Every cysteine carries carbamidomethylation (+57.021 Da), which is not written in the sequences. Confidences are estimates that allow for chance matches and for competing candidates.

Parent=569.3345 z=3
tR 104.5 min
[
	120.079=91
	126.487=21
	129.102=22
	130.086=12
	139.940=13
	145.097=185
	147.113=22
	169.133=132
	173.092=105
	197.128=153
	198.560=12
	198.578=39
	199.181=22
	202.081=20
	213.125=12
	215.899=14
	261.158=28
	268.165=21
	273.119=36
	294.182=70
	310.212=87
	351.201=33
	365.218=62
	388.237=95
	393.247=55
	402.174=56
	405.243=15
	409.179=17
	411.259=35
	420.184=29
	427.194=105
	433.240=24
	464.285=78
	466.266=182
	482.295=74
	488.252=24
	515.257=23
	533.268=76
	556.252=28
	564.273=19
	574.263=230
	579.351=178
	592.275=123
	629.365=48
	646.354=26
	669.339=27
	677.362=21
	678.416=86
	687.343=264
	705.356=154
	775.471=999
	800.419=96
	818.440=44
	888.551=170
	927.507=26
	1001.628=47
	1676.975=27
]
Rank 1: TASGGAFLILPVITAFK [confident]
Modifications: none
Molecular formula: C82H132N18O21
Theoretical neutral mass: 1704.9814 Da
Mass error: +0.1 ppm
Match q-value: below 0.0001
Protein match: HECT-type E3 ubiquitin transferase (SMACR_06263, A0A8S8ZDN5)
Position in protein: 1273-1289
Order not shown by the fragments: T1-A2, S3-F7
Fragment matches:
  147.113 y1
  294.182 y2
  365.218 y3
  466.266 y4
  579.351 y5
  678.416 y6
  775.471 y7
  388.237 y7++
  888.551 y8
  173.092 b2
  592.275 b7
  705.356 b8
  818.440 b9
  129.102 y1-H2O
  130.086 y1-NH3
  427.194 b6-H2O
  574.263 b7-H2O
  687.343 b8-H2O
  145.097 a2
  564.273 a7
  677.362 a8
  169.133 internal PV-CO
  197.128 internal PV
  202.081 internal SGG
  261.158 internal FL
  273.119 internal ASGG
  310.212 internal LPV
  411.259 internal PVIT
  482.295 internal PVITA
  629.365 internal PVITAF
  120.079 imm. F

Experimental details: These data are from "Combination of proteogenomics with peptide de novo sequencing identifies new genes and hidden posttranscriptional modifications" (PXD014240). The sample was obtained from Sordaria macrospora. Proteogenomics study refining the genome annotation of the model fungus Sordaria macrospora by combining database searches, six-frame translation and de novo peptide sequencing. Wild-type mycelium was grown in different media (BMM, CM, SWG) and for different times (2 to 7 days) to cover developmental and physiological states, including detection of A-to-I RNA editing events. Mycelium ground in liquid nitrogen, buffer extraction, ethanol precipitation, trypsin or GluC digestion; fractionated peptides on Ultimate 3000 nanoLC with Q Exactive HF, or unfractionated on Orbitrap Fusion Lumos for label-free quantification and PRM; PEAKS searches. Recorded for this sample: strain: R19027 (wild type); genotype: wild type; genome: PRJNA391581; material: mycelium; time: 7 days; medium: BMM liquid medium; method: trypsin digestion, pH 8. The protease here was trypsin.